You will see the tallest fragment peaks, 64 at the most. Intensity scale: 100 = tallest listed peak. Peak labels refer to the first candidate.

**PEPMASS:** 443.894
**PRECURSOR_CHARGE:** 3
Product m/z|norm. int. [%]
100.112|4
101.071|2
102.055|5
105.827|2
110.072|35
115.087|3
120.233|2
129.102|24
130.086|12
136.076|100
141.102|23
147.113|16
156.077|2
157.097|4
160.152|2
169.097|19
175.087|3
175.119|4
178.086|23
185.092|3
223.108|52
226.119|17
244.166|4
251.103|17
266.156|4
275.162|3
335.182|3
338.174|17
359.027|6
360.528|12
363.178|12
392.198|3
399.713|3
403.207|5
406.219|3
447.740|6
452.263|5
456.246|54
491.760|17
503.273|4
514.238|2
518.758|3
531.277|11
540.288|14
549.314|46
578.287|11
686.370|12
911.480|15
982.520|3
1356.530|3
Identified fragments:
y1 147.113
y4 452.263
y5 549.314
y5 2+ 275.162
y6 686.370
y8 911.480
y8 2+ 456.246
y9 982.520
y9 2+ 491.760
y10 2+ 540.288
y10 3+ 360.528
b2 251.103
y1-H2O 129.102
y1-NH3 130.086
y6-NH3 2+ 335.182
y8-NH3 2+ 447.740
a2 223.108
int. PA-CO 141.102
int. SP-CO 157.097
int. PA 169.097
int. SP 185.092
int. PQ 226.119
int. PQH 363.178
int. HPPA 403.207
Imm-Q 101.071
Imm-H 110.072
Imm-Y 136.076
Likeliest peptide: YSPAPQHPPAHK (confidence 99%)
PTMs: none | Chemical formula: C61H88N18O16 | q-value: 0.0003 | From protein: IQ motif and SEC7 domain-containing protein 2 (Iqsec2, Q5DU25)

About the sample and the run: Sample: Mus musculus. Recorded for this sample: material: brain. The digesting enzyme was trypsin. Spectrometer: Q Exactive.